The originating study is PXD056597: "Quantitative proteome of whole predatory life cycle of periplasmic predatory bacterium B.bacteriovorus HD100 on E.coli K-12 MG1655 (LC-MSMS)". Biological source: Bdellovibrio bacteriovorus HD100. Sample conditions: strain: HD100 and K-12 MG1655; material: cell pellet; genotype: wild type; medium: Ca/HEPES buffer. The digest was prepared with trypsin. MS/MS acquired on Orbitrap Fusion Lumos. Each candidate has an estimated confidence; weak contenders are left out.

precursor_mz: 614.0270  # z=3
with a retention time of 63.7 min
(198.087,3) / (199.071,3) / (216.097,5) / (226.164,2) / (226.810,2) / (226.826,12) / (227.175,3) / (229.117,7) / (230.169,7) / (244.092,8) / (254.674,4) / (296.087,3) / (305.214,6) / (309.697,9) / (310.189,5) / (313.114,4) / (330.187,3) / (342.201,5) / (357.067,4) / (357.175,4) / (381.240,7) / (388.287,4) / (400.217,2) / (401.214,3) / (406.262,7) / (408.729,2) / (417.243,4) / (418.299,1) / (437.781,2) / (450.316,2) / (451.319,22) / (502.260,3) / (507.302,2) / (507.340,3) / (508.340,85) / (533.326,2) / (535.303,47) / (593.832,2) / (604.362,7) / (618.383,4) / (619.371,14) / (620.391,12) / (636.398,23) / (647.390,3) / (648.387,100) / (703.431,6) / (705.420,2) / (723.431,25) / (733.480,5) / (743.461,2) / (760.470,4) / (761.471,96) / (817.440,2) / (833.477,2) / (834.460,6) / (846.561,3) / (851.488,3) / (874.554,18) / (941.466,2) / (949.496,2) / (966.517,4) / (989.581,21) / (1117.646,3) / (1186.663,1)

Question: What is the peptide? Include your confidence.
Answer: (tmtpro)-TEILLDQSQGK(tmtpro), 99%

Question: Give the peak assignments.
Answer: {"648.39": "b3+", "761.47": "b4+", "508.34": "y2+", "535.30": "b2+", "723.43": "y4+", "636.40": "y3+", "451.32": "y1+", "989.58": "b6+", "874.55": "b5+", "619.37": "y3-NH3+", "620.39": "a3+", "244.09": "internal DQ", "229.12": "internal LD", "406.26": "b1+", "834.46": "y5-NH3+", "305.21": "cleaved tag", "216.10": "internal QS", "733.48": "a4+", "342.20": "internal LLD", "310.19": "y3-NH3++", "966.52": "y6+", "417.24": "y5-H2O++", "357.18": "internal LDQ", "254.67": "y2++", "851.49": "y5+", "198.09": "internal QS-H2O", "1117.65": "b7+", "846.56": "a5+", "227.18": "internal IL", "949.50": "y6-NH3+", "705.42": "y4-H2O+", "833.48": "y5-H2O+", "226.16": "y1++", "743.46": "b4-H2O+", "1186.66": "b8-H2O+"}